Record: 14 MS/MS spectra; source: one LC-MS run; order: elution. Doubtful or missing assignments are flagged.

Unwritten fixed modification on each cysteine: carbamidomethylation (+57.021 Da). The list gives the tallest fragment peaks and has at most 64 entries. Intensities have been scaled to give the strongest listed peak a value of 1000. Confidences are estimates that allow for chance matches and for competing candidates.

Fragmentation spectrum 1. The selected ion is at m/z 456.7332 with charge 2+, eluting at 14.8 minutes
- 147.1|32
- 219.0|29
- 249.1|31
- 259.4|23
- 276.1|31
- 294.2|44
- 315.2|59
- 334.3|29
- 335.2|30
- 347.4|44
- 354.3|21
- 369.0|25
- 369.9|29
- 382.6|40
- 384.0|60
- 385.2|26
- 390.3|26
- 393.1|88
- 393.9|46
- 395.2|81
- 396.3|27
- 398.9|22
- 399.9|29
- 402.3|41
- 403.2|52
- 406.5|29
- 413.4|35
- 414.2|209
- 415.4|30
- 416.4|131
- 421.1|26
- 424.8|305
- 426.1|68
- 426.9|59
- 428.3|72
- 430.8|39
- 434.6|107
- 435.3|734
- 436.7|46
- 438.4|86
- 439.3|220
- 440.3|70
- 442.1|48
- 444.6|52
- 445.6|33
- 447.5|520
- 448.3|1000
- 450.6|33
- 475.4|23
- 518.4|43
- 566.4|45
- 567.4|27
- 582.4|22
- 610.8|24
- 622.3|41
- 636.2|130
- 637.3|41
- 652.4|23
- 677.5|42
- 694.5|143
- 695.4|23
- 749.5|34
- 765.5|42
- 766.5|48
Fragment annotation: 147.1 -> y1, 294.2 -> y2, 395.2 -> y3, 566.4 -> y4, 694.5 -> y5, 765.5 -> y6, 219.0 -> b2, 518.4 -> b4, 766.5 -> b6, 447.5 -> precursor-H2O++, 396.3 -> y3 iso1, 695.4 -> y5 iso1
Proposed peptides:
  M(+15.99)AQK(+43.01)TFK [85%]
Chemical formula: C39H65N11O12S
Taxon: Bacillus subtilis
Measured neutral mass: 911.452 Da

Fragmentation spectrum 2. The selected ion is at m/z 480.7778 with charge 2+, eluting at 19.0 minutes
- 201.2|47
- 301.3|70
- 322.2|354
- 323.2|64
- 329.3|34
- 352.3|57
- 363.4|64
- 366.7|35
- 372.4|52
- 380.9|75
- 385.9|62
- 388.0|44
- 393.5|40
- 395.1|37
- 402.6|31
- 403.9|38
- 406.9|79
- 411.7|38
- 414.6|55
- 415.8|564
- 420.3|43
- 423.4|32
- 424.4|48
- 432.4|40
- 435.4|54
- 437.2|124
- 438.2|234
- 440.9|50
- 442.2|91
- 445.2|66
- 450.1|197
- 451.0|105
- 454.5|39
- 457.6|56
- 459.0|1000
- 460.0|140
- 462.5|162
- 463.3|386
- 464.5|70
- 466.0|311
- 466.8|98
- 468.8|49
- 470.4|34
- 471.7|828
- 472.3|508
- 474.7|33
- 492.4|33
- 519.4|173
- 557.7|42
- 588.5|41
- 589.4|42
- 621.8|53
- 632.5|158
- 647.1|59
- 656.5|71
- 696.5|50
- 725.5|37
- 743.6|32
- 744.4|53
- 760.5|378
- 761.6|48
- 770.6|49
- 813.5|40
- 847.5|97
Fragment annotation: 519.4 -> y4, 632.5 -> y5, 760.5 -> y7, 847.5 -> y8, 201.2 -> b2, 329.3 -> b4, 442.2 -> b5, 471.7 -> precursor-H2O++, 761.6 -> y7 iso1
Proposed peptides:
  LSGAINKSK(+43.01) [45%]
  LSGAINK(+43.01)SK [40%]
Taxon: Bacillus subtilis
Measured neutral mass: 959.541 Da

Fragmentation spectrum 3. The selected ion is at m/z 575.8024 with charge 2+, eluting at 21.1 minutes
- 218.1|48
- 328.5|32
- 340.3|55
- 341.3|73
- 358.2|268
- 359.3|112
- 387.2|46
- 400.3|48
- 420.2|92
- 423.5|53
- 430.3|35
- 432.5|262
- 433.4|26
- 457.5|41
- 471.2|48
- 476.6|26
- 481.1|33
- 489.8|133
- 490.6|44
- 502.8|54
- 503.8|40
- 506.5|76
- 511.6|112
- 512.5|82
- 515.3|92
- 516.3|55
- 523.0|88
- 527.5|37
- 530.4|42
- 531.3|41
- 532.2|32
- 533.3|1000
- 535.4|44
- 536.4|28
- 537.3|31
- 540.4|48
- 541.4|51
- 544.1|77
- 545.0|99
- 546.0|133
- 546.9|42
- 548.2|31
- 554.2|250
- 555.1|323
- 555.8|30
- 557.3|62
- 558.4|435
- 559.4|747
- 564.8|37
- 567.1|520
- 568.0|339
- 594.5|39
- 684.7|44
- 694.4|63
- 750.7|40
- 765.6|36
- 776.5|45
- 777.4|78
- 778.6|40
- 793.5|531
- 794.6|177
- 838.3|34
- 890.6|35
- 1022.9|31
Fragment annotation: 358.2 -> y3, 457.5 -> y4, 594.5 -> y5, 432.5 -> y7++, 489.8 -> y8++, 557.3 -> b4, 694.4 -> b5, 793.5 -> b6, 890.6 -> b7, 340.3 -> y3-H2O, 341.3 -> y3-NH3, 540.4 -> b4-NH3, 776.5 -> b6-NH3, 567.1 -> precursor-H2O++, 794.6 -> b6 iso1
Proposed peptides:
  (+43.01)-EDIRHVPNK [85%]
Chemical formula: C48H79N17O16
Taxon: Bacillus subtilis
Measured neutral mass: 1149.590 Da

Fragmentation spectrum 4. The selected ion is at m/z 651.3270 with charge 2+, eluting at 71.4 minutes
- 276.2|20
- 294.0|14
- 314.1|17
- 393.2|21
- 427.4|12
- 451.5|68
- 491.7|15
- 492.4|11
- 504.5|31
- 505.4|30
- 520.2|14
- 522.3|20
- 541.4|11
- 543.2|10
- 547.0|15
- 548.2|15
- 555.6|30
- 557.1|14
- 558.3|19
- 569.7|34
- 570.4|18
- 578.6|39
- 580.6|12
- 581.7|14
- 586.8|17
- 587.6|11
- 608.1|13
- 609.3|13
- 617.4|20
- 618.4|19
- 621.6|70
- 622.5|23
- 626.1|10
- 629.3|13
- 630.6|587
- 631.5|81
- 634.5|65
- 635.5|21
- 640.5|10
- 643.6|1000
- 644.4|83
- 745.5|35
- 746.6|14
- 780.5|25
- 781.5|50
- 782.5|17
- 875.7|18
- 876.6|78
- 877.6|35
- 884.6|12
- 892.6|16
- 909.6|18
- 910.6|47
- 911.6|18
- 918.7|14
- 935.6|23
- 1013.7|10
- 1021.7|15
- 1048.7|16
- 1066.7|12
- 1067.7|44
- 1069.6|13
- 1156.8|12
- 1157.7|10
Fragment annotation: 504.5 -> y4, 393.2 -> b3, 522.3 -> b4
Proposed peptides:
  (+43.01)-SYVEYLNRSK [35%]
Measured neutral mass: 1300.639 Da

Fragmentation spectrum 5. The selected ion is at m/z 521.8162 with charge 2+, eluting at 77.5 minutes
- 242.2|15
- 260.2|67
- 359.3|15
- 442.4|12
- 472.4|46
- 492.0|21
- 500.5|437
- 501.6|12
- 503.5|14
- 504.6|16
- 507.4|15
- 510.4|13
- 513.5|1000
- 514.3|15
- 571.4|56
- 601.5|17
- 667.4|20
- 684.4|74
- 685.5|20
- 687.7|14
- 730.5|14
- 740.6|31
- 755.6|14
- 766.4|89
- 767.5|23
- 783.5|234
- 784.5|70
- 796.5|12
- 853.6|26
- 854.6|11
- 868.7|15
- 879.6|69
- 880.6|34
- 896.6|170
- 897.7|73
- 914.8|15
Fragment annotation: 260.2 -> y2, 359.3 -> y3, 472.4 -> y4, 571.4 -> b4, 684.4 -> b5, 783.5 -> b6, 896.6 -> b7, 667.4 -> b5-NH3, 766.4 -> b6-NH3, 879.6 -> b7-NH3, 685.5 -> b5 iso1, 767.5 -> b6-NH3 iso1, 784.5 -> b6 iso1, 880.6 -> b7-NH3 iso1, 897.7 -> b7 iso1
Proposed peptides:
  (+43.01)-LREELVLK [85%]
Chemical formula: C46H83N13O14
Taxon: Bacillus subtilis
Measured neutral mass: 1041.618 Da

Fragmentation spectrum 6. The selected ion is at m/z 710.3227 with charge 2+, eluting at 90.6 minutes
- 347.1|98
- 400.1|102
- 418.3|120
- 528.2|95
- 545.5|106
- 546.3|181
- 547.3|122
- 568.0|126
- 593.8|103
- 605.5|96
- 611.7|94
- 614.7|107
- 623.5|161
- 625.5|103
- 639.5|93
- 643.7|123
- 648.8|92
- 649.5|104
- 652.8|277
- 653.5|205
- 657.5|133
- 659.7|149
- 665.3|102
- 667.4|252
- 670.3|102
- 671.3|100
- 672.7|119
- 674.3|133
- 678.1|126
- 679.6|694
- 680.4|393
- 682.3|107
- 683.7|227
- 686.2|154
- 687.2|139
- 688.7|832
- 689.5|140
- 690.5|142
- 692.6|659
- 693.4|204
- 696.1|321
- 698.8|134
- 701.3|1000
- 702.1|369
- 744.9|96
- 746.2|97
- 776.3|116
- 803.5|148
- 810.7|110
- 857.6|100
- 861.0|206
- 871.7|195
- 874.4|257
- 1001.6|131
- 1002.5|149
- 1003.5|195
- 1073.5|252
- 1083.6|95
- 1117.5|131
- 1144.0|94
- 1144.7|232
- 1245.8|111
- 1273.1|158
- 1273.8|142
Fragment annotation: 347.1 -> y3, 418.3 -> y4, 674.3 -> y6, 803.5 -> y7, 1003.5 -> y9, 1245.8 -> y11, 623.5 -> y11++, 746.2 -> b6, 1002.5 -> b8, 1073.5 -> b9, 1144.7 -> b10, 528.2 -> b4-H2O, 546.3 -> y5 or b4, 874.4 -> y8 or b7, 701.3 -> precursor-H2O++
Proposed peptides:
  (+43.01)-MLEEAEQQAAEK [90%]
Chemical formula: C57H94N16O24S
Taxon: Bacillus subtilis
Measured neutral mass: 1418.631 Da

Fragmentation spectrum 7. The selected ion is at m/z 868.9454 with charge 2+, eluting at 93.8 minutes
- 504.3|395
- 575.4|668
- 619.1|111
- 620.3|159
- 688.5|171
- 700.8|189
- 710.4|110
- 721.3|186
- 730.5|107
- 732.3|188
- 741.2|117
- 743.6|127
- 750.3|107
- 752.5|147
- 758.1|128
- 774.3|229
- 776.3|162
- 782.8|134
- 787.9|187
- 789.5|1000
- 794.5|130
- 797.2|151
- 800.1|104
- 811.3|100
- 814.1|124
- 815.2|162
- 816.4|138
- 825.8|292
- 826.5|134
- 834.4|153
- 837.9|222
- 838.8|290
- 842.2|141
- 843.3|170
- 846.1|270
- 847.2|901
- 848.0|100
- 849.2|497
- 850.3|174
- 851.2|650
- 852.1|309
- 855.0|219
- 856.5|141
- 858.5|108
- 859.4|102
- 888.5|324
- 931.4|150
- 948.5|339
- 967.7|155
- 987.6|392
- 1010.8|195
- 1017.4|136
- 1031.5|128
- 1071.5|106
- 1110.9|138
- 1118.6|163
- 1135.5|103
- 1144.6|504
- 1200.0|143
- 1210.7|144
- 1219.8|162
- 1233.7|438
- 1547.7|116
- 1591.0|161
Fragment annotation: 504.3 -> y4, 575.4 -> y5, 688.5 -> y6, 789.5 -> y7, 888.5 -> y8, 987.6 -> y9, 1118.6 -> y10, 1219.8 -> y11, 797.2 -> y15++, 750.3 -> b7, 948.5 -> b9, 1233.7 -> b12, 732.3 -> b7-H2O, 931.4 -> b9-NH3, 1031.5 -> b10-H2O, 1144.6 -> b11-H2O
Proposed peptides:
  (+43.01)-TASTNTMVVTIAQQTK [75%]
Measured neutral mass: 1735.876 Da

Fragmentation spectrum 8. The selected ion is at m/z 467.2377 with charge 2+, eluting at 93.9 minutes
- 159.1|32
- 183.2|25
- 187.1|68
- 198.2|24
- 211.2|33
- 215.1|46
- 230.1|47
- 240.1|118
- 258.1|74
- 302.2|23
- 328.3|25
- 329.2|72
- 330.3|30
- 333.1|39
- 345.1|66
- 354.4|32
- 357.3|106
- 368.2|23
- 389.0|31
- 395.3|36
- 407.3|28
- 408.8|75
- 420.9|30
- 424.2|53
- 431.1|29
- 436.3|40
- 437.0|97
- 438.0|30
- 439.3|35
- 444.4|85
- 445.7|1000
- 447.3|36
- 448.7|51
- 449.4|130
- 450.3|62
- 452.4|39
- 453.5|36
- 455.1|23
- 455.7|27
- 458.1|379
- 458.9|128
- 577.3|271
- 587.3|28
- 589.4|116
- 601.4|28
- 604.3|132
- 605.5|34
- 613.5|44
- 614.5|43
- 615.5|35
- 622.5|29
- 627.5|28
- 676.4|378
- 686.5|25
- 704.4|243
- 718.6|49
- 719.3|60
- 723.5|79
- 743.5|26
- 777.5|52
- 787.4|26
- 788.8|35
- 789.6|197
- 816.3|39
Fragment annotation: 577.3 -> y4, 676.4 -> y5, 789.6 -> y6, 357.3 -> b3, 601.4 -> b5, 787.4 -> b6, 240.1 -> b2-H2O, 230.1 -> a2, 458.1 -> precursor-H2O++, 159.1 -> immonium W
Proposed peptides:
  (+43.01)-TIVDEWK [85%]
Chemical formula: C42H64N10O14
Taxon: Bacillus subtilis
Measured neutral mass: 932.461 Da

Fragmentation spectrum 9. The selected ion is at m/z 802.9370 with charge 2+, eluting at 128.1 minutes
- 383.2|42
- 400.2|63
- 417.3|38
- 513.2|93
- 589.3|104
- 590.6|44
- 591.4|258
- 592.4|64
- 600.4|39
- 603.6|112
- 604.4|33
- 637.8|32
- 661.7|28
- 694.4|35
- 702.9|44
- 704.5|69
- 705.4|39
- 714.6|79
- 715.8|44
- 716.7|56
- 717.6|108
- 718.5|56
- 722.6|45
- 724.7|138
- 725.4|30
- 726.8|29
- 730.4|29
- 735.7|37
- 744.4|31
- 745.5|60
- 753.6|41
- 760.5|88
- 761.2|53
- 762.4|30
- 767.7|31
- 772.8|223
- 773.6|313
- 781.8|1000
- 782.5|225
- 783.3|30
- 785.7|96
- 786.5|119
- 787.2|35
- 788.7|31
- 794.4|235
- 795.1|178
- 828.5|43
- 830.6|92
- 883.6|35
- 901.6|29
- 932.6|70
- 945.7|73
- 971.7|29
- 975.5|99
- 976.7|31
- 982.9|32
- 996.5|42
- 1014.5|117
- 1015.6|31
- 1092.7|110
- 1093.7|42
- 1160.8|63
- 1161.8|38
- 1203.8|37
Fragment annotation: 589.3 -> y5, 717.6 -> y6, 830.6 -> y7, 945.7 -> y8, 1092.7 -> y9, 603.6 -> y10++, 400.2 -> b3, 513.2 -> b4, 383.2 -> b3-NH3, 718.5 -> y6 iso1, 1093.7 -> y9 iso1
Proposed peptides:
  (+43.01)-QIDIFDIKRESVV [85%]
Chemical formula: C71H117N19O23
Taxon: Bacillus subtilis
Measured neutral mass: 1603.859 Da

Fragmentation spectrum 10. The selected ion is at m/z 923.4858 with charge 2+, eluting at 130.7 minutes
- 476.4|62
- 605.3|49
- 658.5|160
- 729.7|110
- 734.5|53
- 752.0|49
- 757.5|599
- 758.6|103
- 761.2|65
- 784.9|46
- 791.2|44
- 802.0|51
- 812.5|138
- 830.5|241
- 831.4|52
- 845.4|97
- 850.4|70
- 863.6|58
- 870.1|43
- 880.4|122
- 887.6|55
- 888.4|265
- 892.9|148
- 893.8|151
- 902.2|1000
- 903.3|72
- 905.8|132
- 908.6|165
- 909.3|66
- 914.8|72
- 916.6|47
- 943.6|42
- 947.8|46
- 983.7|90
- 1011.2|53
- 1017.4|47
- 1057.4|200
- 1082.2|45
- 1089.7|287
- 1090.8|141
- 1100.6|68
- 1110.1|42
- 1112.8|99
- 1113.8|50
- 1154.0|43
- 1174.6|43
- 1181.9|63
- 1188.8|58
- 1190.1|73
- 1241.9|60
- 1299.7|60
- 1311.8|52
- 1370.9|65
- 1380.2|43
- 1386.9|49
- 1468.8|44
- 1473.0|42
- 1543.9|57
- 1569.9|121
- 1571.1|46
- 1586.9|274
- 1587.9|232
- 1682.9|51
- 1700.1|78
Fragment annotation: 476.4 -> y4, 605.3 -> y5, 734.5 -> y6, 863.6 -> y7, 1089.7 -> y9, 1188.8 -> y10, 1386.9 -> y12, 658.5 -> b5, 757.5 -> b6, 983.7 -> b8, 1112.8 -> b9, 1241.9 -> b10, 1370.9 -> b11, 1586.9 -> b13, 1700.1 -> b14, 1569.9 -> b13-NH3, 1682.9 -> b14-NH3, 729.7 -> a6, 845.4 -> y7-H2O or y14++, 914.8 -> precursor-H2O++, 758.6 -> b6 iso1, 1090.8 -> y9 iso1, 1113.8 -> b9 iso1, 1571.1 -> b13-NH3 iso1, 1587.9 -> b13 iso1
Proposed peptides:
  (+43.01)-IFRVVVPEEEETDIK [80%]
Measured neutral mass: 1844.957 Da

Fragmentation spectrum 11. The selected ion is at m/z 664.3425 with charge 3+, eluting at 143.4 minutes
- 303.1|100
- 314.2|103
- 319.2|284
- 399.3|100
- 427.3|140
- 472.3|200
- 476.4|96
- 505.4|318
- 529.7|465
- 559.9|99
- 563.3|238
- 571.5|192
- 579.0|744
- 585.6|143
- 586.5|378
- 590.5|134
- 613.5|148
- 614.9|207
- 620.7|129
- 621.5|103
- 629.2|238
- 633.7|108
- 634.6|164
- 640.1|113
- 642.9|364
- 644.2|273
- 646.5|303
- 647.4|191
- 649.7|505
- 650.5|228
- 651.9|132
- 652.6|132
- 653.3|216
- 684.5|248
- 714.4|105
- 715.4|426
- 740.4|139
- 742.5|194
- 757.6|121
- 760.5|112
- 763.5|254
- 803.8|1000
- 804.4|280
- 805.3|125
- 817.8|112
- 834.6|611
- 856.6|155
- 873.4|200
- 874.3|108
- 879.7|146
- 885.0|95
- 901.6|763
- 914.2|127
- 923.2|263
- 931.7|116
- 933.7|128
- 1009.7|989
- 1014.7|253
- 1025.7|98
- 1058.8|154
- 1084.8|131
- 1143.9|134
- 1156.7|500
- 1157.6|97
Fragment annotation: 476.4 -> y4, 563.3 -> y5, 634.6 -> y6, 763.5 -> y7, 834.6 -> y8, 933.7 -> y9, 559.9 -> y11++, 760.5 -> b6, 873.4 -> b7, 1058.8 -> b9, 529.7 -> b9++, 614.9 -> b11++, 879.7 -> b16++, 923.2 -> b17++, 399.3 -> b3-H2O, 742.5 -> b6-H2O, 914.2 -> b17-H2O++, 874.3 -> b7 iso1
Proposed peptides:
  (+43.01)-MNKTELINAVAEASELSK [75%]
  MNK(+43.01)TELINAVAEASELSK [15%]
Taxon: Bacillus subtilis
Measured neutral mass: 1990.006 Da

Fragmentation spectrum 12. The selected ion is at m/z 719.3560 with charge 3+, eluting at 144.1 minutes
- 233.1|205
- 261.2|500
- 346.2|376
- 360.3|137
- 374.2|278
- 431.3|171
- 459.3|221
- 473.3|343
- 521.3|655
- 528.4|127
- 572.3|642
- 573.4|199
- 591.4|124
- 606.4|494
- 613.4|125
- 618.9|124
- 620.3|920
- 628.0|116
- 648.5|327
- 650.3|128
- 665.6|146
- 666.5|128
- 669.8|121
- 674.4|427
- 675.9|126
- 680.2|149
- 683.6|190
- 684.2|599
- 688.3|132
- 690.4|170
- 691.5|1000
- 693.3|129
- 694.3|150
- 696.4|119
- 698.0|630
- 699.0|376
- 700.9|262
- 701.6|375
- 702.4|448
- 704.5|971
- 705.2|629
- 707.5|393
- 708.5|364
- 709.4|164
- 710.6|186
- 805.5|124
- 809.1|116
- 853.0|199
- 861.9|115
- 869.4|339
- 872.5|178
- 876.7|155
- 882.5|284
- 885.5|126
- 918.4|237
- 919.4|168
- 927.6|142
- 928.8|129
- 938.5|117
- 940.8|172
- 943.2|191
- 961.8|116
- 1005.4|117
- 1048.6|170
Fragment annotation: 648.5 -> y6, 693.3 -> y12++, 885.5 -> y15++, 1048.6 -> b8, 805.5 -> b13++, 861.9 -> b14++, 918.4 -> b15++, 961.8 -> b16++, 1005.4 -> b17++, 853.0 -> b14-H2O++
Proposed peptides:
  (+43.01)-TLEDRNFEMDTLTLLSSK [85%]
Chemical formula: C91H150N24O34S
Taxon: Bacillus subtilis
Measured neutral mass: 2155.046 Da

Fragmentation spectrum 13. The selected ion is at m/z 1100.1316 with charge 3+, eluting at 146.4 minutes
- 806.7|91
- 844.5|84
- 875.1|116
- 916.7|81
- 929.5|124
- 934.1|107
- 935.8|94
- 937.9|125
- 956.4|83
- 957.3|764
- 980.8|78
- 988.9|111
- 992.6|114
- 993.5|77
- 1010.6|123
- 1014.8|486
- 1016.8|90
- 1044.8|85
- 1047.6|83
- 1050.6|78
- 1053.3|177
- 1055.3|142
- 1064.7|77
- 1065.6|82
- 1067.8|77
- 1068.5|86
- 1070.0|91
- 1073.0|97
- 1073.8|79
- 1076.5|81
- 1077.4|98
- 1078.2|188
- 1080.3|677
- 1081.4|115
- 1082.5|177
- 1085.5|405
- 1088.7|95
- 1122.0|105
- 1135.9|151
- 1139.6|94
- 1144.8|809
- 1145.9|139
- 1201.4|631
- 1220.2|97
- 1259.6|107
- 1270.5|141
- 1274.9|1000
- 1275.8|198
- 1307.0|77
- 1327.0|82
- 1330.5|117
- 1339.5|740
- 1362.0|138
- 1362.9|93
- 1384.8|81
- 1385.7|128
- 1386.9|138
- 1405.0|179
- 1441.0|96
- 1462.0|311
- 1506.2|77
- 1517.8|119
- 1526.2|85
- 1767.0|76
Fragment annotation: 844.5 -> y15++, 957.3 -> y17++, 1014.8 -> y18++, 1080.3 -> y19++, 1144.8 -> y20++, 1201.4 -> y21++, 1274.9 -> y22++, 1339.5 -> y23++, 1462.0 -> y25++, 1010.6 -> b8, 1139.6 -> b9, 1270.5 -> b10, 1385.7 -> b11, 992.6 -> b8-H2O, 1386.9 -> b11 iso1
Proposed peptides:
  MDENMEFLEMDPEMAQ(+0.98)RYLNEGFSGGEK [45%]
  MDENMEFLEMDPEMAQRYLN(+0.98)EGFSGGEK [25%]
Measured neutral mass: 3297.373 Da

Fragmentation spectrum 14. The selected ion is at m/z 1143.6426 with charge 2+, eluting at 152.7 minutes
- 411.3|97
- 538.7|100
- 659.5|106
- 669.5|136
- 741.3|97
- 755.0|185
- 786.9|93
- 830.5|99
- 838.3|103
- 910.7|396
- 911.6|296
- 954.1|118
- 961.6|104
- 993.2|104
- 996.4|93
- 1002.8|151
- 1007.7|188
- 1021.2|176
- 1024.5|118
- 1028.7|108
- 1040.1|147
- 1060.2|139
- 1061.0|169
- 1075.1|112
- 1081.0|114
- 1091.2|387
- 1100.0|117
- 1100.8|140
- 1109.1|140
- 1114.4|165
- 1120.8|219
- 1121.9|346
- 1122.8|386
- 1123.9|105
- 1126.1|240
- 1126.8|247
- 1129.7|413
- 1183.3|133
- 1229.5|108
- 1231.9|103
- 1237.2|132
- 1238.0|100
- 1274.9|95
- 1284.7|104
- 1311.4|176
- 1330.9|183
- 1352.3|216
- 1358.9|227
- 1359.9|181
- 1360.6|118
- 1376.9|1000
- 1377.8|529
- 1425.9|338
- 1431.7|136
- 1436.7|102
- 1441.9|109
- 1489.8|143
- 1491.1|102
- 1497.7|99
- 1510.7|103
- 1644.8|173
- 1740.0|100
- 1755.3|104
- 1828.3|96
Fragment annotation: 1002.8 -> y10, 1376.9 -> y13, 1489.8 -> y14, 669.5 -> b7, 910.7 -> b9, 1007.7 -> b10, 1121.9 -> b11, 1284.7 -> b12, 1358.9 -> y13-H2O, 911.6 -> b9 iso1, 1359.9 -> y13-H2O iso1, 1377.8 -> y13 iso1
Proposed peptides:
  (+43.01)-ALIASGIQIPNYGSVLLTVADK [40%]
Measured neutral mass: 2285.271 Da

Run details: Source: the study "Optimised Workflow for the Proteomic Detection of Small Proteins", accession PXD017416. The sample was taken from Bacillus subtilis subsp. subtilis str. 168. Sample conditions: strain: 168 trp+; material: cells; extract: Lys-C digest; method: LTQ Orbitrap Elite, CID. Frag. method: CID. Fragments were measured at unit resolution, so match them within 0.5 m/z.